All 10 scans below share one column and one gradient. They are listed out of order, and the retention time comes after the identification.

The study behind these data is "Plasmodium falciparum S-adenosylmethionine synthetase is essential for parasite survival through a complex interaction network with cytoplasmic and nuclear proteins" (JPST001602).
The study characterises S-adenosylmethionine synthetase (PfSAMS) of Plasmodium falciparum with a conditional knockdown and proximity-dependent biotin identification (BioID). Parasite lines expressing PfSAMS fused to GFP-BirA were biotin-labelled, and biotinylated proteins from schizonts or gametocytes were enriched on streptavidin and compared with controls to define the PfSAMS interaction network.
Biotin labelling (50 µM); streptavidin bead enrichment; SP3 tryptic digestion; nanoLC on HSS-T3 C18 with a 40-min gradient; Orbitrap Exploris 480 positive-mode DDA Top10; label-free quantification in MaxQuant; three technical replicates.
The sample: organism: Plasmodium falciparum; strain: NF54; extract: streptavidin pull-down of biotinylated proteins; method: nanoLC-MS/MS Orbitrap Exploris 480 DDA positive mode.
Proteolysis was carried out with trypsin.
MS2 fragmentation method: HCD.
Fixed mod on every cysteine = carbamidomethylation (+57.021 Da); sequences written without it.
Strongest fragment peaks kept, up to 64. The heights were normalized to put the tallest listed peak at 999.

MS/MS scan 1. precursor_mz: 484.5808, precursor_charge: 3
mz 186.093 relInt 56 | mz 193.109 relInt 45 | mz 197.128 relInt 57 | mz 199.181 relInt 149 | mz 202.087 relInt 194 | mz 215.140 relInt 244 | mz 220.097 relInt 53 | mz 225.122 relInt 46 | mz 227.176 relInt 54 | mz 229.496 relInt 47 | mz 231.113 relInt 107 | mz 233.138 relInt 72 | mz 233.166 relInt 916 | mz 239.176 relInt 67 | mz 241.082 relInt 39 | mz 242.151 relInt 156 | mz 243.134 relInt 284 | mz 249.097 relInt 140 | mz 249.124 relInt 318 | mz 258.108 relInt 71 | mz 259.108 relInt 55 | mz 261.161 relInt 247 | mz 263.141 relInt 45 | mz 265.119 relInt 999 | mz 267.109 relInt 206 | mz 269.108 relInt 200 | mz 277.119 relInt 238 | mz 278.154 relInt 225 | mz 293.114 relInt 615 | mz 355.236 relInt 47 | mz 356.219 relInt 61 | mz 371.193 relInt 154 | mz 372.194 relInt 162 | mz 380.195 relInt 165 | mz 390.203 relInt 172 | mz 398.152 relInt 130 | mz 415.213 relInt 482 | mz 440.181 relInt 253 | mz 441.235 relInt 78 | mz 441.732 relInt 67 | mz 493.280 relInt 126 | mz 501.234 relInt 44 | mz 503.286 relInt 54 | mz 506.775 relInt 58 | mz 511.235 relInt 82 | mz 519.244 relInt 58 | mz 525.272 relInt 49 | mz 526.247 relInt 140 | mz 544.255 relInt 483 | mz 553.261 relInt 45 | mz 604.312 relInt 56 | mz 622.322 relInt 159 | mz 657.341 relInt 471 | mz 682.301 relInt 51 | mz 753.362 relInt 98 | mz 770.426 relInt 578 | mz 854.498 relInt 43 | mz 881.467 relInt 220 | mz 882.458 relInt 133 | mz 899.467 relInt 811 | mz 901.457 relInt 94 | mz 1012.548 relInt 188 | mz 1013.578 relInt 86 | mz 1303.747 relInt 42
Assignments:
278.154 y2 +MK
415.213 y3 +H
544.255 y4 +E
657.341 y5 +I
770.426 y6 +L
899.467 y7 +E
1012.548 y8 +I
506.775 y8++
293.114 b2 +YE
440.181 b3 +F
553.261 b4 +I
682.301 b5 +E
526.247 y4-H2O
881.467 y7-H2O
441.235 y7-H2O++
265.119 a2
525.272 a4
199.181 int(LI-CO)
215.140 int(IE-CO)
225.122 int(IE-H2O)
227.176 int(LI)
233.166 int(FI-CO)
243.134 int(IE)
249.097 int(EH-H2O)
249.124 int(EF-CO)
259.108 int(EF-H2O)
261.161 int(FI)
267.109 int(EH)
269.108 int(HM)
277.119 int(EF)
356.219 int(IEL)
372.194 int(EFI-H2O)
380.195 int(IEH)
390.203 int(EFI)
398.152 int(EHM)
493.280 int(LIEH)
503.286 int(FIEL)
511.235 int(IEHM)
519.244 int(EFIE)
Best candidate: YEFIELIEHMK
Conf.: 0.99
Close rivals: none found
RT (min): 38.6

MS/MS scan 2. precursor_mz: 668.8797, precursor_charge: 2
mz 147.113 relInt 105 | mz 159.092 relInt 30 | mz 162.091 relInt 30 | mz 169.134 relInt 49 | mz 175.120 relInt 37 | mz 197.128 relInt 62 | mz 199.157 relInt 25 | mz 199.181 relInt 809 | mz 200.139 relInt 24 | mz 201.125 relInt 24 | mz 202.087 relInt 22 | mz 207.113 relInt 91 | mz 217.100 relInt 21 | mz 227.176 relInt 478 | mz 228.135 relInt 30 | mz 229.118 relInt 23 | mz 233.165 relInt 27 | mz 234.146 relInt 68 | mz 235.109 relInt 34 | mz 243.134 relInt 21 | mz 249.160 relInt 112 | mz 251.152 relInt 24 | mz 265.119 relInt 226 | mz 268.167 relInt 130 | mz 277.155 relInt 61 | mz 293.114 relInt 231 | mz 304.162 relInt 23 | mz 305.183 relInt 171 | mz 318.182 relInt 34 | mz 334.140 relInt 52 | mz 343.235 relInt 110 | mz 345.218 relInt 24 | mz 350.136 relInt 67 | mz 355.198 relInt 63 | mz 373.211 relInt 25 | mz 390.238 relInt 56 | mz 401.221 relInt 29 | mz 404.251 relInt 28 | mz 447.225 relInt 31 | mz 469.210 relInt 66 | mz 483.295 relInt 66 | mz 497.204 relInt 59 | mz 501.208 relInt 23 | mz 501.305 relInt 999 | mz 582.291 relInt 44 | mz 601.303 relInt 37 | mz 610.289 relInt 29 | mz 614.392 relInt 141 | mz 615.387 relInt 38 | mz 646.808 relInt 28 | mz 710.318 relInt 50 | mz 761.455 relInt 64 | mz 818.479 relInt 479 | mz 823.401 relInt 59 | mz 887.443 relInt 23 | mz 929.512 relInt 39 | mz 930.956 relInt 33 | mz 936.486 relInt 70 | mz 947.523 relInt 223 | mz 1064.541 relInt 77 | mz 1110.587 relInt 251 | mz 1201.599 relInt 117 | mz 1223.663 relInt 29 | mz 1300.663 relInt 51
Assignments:
147.113 y1 +K
234.146 y2 +S
305.183 y3 +A
404.251 y4 +V
501.305 y5 +P
614.392 y6 +I
761.455 y7 +F
818.479 y8 +G
947.523 y9 +E
1110.587 y10 +Y
1223.663 y11 +L
227.176 b2 +LL
390.238 b3 +Y
483.295 y5-H2O
929.512 y9-H2O
199.181 a2
169.134 int(PV-CO)
197.128 int(PV)
249.160 int(LY-CO)
265.119 int(YE-CO)
268.167 int(PVA)
277.155 int(LY)
293.114 int(YE)
318.182 int(GFI)
334.140 int(EGF)
350.136 int(YEG)
355.198 int(PVAS)
447.225 int(EGFI)
497.204 int(YEGF)
Best candidate: LLYEGFIPVASK
Conf.: 0.99
Close rivals: none found
RT (min): 35.8

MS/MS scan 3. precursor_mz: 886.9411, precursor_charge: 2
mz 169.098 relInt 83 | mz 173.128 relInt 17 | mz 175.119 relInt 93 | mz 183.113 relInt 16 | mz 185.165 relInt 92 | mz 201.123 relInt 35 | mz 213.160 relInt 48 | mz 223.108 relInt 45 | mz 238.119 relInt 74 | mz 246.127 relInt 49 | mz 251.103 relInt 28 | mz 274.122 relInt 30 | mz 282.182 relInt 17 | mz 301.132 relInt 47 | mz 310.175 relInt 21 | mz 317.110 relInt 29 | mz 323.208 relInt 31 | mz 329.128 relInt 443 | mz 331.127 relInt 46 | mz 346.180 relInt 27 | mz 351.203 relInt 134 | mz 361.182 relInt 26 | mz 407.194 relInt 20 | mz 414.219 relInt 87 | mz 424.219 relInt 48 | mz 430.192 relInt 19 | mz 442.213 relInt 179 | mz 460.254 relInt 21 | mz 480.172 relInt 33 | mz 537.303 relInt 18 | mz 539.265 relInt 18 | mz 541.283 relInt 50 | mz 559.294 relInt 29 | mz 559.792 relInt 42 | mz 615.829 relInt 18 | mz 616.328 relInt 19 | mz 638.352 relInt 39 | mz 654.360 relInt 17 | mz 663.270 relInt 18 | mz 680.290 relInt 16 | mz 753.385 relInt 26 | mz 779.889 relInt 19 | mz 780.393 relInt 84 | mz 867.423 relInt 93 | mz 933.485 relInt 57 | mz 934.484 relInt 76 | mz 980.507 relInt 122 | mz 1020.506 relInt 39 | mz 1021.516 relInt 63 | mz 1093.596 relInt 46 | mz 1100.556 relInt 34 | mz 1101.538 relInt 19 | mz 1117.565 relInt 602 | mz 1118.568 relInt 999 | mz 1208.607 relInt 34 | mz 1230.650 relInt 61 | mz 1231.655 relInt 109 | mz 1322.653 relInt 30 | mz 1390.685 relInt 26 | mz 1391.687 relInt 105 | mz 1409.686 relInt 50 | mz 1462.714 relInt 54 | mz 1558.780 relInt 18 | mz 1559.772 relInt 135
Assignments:
310.175 y2 +YK
424.219 y3 +N
537.303 y4 +L
638.352 y5 +T
753.385 y6 +D
867.423 y7 +N
980.507 y8 +I
1093.596 y9 +I
1208.607 y10 +D
1322.653 y11 +N
1409.686 y12 +S
201.123 b2 +LS
680.290 b6
1020.506 b9 +IIN
407.194 y3-NH3
1391.687 y12-H2O
183.113 b2-H2O
346.180 b3-H2O
663.270 b6-NH3
173.128 a2
Best candidate: LSYSNDIINDTLNYK
Conf.: 0.99
Close rivals: none found
Apparently also in the isolation window: VIPACLPSPNYVVADR, 2+, precursor 885.97. Ions: y1 175.119, b2 213.160, y3 361.182, y4 460.254, b5 541.283, b6 654.360, y8 933.485, y10 1117.565, y11 1230.650, y12 1390.685
RT (min): 32.3

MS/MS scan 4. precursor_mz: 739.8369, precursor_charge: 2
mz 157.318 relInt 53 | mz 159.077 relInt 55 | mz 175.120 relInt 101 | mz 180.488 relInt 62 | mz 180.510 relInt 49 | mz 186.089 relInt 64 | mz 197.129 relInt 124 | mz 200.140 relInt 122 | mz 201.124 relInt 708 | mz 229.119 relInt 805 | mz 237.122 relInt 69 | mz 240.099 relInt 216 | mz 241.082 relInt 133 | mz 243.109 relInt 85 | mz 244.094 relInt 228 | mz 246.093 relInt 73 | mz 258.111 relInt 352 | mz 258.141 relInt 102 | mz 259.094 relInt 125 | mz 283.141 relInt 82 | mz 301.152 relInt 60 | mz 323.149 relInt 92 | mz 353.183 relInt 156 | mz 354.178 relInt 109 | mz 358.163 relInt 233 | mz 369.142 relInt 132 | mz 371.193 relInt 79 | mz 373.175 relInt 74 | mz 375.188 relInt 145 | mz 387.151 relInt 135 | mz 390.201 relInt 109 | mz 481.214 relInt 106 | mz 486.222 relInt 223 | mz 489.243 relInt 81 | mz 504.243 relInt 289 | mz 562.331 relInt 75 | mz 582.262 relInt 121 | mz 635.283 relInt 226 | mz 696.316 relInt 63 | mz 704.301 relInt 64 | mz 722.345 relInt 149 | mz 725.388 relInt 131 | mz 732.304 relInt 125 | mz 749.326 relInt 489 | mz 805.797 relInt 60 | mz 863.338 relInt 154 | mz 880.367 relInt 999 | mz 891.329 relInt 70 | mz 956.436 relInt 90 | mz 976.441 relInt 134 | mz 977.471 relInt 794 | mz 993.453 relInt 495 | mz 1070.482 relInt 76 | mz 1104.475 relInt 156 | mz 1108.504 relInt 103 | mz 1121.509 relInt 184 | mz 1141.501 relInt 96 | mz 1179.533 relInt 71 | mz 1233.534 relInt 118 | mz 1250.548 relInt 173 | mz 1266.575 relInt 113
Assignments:
390.201 y3 +NEK
504.243 y4 +N
635.283 y5 +M
749.326 y6 +N
880.367 y7 +M
993.453 y8 +I
1121.509 y9 +Q
1250.548 y10 +E
229.119 b2 +VE
358.163 b3 +E
486.222 b4 +Q
373.175 y3-NH3
732.304 y6-NH3
863.338 y7-NH3
1104.475 y9-NH3
1233.534 y10-NH3
201.124 a2
240.099 int(EQ-H2O)
241.082 int(EE-H2O)
244.094 int(NE)
246.093 int(MN)
258.111 int(EQ)
259.094 int(EE)
353.183 int(EQI-H2O)
369.142 int(EEQ-H2O)
371.193 int(EQI)
387.151 int(EEQ)
Best candidate: VEEQIMNMNNEK
Conf.: 0.99
Close rivals: none found
RT (min): 21.8

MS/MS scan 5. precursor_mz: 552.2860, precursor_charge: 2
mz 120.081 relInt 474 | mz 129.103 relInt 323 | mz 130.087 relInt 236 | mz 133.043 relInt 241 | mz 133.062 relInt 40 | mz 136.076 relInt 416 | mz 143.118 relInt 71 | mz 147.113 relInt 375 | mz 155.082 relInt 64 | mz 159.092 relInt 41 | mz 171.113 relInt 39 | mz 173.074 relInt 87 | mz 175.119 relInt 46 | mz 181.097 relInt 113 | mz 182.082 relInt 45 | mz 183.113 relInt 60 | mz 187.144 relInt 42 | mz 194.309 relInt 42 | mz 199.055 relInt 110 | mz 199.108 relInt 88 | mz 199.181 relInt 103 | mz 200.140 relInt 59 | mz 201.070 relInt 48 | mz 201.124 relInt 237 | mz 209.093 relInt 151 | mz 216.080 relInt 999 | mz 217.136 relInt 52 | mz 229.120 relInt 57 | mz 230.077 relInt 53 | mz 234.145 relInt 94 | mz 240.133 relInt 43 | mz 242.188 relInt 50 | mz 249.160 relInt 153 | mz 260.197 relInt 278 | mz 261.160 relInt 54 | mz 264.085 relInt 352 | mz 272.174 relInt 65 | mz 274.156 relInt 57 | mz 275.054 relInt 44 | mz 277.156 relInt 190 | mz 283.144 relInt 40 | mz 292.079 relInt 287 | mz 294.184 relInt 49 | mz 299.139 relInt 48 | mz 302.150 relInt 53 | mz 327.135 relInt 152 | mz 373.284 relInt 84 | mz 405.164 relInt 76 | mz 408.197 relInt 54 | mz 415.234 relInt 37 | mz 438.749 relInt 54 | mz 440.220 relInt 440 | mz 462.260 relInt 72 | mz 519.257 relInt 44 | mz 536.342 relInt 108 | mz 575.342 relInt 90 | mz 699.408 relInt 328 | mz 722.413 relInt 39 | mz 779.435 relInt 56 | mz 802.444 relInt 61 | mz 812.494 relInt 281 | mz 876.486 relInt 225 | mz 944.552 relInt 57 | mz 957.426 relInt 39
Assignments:
147.113 y1 +K
260.197 y2 +I
373.284 y3 +I
536.342 y4 +Y
699.408 y5 +Y
812.494 y6 +I
292.079 b2 +CM
405.164 b3 +I
129.103 y1-H2O
130.087 y1-NH3
242.188 y2-H2O
133.043 a1
264.085 a2
408.197 int(MIY)
440.220 int(IYY)
136.076 immonium Y
Best candidate: CMIYYIIK
Conf.: 0.99
Close rivals: none found
RT (min): 33.4

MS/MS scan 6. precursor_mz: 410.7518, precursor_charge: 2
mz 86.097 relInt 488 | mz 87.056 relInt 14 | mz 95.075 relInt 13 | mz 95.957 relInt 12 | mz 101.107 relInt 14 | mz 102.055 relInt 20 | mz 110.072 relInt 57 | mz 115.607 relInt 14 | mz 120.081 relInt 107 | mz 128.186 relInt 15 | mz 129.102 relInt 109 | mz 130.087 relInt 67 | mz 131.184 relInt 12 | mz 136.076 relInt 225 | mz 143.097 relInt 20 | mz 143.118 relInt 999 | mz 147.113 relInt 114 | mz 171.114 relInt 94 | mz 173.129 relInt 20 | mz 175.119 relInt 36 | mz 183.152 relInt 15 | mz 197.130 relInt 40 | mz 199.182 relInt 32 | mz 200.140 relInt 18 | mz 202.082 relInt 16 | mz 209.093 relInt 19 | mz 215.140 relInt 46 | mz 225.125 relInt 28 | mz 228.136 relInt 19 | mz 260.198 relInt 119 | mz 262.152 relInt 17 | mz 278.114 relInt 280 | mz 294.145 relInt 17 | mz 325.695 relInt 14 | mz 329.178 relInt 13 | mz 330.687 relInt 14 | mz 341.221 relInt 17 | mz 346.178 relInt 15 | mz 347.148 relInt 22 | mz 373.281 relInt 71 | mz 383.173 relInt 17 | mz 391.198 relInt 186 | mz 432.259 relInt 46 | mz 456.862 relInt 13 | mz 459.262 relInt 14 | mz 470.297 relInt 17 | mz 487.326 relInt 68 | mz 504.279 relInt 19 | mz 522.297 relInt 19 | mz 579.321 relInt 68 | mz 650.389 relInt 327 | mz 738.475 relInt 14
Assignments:
147.113 y1 +K
260.198 y2 +L
373.281 y3 +L
487.326 y4 +N
650.389 y5 +Y
325.695 y5++
171.114 b2 +GI
129.102 y1-H2O
130.087 y1-NH3
470.297 y4-NH3
143.118 a2
200.140 int(NL-CO)
228.136 int(NL)
278.114 int(YN)
341.221 int(NLL)
391.198 int(IYN)
86.097 immonium L/I
87.056 immonium N
101.107 immonium K
136.076 immonium Y
Best candidate: GIYNLLK
Conf.: 0.95
Close rivals: none found
RT (min): 29.9

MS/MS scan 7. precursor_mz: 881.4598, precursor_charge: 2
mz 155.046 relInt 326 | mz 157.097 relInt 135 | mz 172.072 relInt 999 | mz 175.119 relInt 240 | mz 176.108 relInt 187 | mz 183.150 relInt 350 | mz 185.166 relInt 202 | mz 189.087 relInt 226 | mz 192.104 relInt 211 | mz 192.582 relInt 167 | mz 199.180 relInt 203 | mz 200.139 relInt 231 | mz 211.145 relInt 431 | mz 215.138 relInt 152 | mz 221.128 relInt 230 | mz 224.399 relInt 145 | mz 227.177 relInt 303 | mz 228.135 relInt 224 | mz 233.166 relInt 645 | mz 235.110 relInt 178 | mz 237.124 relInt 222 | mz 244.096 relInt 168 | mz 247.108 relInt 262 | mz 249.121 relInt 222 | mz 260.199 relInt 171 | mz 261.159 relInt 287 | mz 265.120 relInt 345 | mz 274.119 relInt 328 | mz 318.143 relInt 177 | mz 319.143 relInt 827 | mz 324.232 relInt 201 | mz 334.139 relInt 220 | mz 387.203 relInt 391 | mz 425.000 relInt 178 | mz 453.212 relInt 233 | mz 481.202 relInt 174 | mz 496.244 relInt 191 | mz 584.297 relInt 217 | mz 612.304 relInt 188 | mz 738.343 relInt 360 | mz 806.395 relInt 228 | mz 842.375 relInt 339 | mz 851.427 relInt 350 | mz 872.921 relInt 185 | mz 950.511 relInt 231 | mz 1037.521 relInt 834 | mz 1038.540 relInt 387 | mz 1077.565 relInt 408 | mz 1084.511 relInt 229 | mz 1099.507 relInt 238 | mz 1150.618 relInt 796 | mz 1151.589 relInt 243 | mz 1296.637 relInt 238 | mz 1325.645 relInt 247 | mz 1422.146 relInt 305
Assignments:
496.244 y4
738.343 y6 +NQ
851.427 y7 +L
950.511 y8 +V
1037.521 y9 +S
1150.618 y10 +I
265.120 b2 +YT
612.304 b5 +SFI
247.108 b2-H2O
334.139 b3-H2O
481.202 b4-H2O
237.124 a2
Best candidate: YTSFIISVLNQYADK
Conf.: 0.99
Close rivals: none found
RT (min): 43.0

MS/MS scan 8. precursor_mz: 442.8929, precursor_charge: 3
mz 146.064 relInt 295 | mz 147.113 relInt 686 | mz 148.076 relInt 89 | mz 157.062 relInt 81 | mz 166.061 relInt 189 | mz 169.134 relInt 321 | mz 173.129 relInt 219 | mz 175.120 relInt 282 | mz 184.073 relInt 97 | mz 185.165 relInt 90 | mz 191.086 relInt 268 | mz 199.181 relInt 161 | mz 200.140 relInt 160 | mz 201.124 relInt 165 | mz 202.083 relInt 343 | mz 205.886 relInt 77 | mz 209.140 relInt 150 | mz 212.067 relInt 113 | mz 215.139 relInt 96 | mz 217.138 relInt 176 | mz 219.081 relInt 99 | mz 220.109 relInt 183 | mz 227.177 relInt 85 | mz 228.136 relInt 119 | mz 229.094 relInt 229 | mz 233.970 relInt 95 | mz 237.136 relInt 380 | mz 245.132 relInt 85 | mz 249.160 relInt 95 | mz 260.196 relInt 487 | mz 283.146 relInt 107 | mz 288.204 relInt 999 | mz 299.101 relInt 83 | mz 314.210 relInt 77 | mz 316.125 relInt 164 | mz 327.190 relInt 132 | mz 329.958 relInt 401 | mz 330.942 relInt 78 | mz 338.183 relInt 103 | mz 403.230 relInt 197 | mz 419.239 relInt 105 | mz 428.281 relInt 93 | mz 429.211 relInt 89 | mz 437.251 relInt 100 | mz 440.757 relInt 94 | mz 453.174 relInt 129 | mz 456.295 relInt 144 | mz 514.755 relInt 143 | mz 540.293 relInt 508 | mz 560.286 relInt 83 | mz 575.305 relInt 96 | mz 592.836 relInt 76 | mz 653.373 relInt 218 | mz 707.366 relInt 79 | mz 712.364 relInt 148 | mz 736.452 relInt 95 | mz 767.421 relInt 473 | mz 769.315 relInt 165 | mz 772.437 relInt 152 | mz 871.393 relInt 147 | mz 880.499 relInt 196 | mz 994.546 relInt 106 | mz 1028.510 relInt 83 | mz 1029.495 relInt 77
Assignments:
175.120 y1 +R
288.204 y2 +I
403.230 y3 +D
540.293 y4 +H
653.373 y5 +I
327.190 y5++
767.421 y6 +N
880.499 y7 +L
440.757 y7++
994.546 y8 +N
219.081 b2 +MS
191.086 a2
316.125 int(SNN)
429.211 int(SNNL)
Best candidate: MSNNLNIHDIR
Conf.: 0.99
Close rivals: none found
RT (min): 22.4

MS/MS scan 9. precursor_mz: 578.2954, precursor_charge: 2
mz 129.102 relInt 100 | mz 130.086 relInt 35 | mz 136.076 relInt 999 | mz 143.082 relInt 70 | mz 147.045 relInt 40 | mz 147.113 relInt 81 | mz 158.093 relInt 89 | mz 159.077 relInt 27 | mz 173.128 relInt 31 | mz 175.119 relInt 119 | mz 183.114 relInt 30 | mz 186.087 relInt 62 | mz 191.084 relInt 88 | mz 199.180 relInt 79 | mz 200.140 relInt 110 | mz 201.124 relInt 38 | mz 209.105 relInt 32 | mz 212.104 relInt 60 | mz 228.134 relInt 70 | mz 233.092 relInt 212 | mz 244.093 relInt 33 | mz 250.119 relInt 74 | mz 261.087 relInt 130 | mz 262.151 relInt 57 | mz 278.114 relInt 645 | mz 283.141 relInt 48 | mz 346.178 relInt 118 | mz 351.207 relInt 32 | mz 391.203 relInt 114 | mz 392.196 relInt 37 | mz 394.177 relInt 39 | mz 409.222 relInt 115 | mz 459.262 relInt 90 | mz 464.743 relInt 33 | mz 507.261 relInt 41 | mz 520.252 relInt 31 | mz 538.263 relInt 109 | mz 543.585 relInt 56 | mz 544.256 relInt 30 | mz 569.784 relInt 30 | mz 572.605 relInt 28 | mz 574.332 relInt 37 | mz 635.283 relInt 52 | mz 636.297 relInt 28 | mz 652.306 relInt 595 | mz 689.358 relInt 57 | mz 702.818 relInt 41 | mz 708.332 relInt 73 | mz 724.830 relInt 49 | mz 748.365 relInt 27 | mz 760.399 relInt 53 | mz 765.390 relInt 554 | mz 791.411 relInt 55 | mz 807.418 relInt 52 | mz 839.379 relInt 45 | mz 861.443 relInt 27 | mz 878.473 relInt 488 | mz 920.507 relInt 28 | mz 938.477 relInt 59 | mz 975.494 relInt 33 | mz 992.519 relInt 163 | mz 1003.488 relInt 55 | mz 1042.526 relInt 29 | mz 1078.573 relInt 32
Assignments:
175.119 y1 +R
262.151 y2 +S
409.222 y3 +F
538.263 y4 +E
652.306 y5 +N
765.390 y6 +L
878.473 y7 +L
992.519 y8 +N
278.114 b2 +YN
158.093 y1-NH3
392.196 y3-NH3
520.252 y4-H2O
635.283 y5-NH3
748.365 y6-NH3
861.443 y7-NH3
975.494 y8-NH3
261.087 b2-NH3
250.119 a2
569.784 p-NH3++
200.140 int(NL-CO)
228.134 int(NL)
244.093 int(NE)
136.076 immonium Y
Best candidate: YNLLNEFSR
Conf.: 0.99
Close rivals: none found
RT (min): 32.1

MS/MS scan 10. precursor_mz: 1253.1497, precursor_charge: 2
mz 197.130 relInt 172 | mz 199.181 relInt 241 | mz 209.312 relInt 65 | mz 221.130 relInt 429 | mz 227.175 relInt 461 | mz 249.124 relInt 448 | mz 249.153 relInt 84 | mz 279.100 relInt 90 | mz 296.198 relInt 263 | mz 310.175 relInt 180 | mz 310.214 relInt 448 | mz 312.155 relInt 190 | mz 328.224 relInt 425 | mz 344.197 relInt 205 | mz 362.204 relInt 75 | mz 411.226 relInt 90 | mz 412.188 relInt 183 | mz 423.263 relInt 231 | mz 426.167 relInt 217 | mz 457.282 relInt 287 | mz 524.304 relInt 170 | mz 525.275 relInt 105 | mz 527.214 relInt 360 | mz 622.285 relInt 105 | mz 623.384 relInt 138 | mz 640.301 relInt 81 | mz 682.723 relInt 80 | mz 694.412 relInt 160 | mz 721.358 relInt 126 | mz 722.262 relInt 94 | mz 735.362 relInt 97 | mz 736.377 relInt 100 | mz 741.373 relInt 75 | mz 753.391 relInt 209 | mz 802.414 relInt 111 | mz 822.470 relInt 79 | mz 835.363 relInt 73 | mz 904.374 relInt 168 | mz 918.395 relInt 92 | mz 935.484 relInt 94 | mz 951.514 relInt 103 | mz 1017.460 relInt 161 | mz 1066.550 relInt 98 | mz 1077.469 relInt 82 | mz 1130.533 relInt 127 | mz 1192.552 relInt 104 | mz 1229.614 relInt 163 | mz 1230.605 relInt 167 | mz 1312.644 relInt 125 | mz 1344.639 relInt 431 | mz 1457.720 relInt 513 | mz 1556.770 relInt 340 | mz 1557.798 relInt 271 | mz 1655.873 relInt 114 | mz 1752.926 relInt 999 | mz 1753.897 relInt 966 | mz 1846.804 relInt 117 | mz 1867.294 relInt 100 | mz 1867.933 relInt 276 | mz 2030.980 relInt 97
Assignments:
310.175 y2 +YK
423.263 y3 +I
623.384 y5 +TV
694.412 y6 +A
822.470 y7 +Q
951.514 y8 +E
1066.550 y9 +D
1229.614 y10 +Y
1344.639 y11 +D
1457.720 y12 +I
1556.770 y13 +V
1655.873 y14 +V
1752.926 y15 +P
1867.933 y16 +D
2030.980 y17 +Y
227.175 b2 +IL
328.224 b3 +T
753.391 b6 +FYD
310.214 b3-H2O
457.282 b4-H2O
735.362 b6-H2O
199.181 a2
197.130 int(PV)
221.130 int(TF-CO)
249.124 int(TF)
279.100 int(YD)
296.198 int(PVV)
312.155 int(DPV)
411.226 int(DPVV)
412.188 int(TFY)
426.167 int(FYD)
525.275 int(LTFY)
527.214 int(TFYD)
Best candidate: ILTFYDPVVIDYDEQATVIYK
Conf.: 0.99
Close rivals: none found
RT (min): 42.8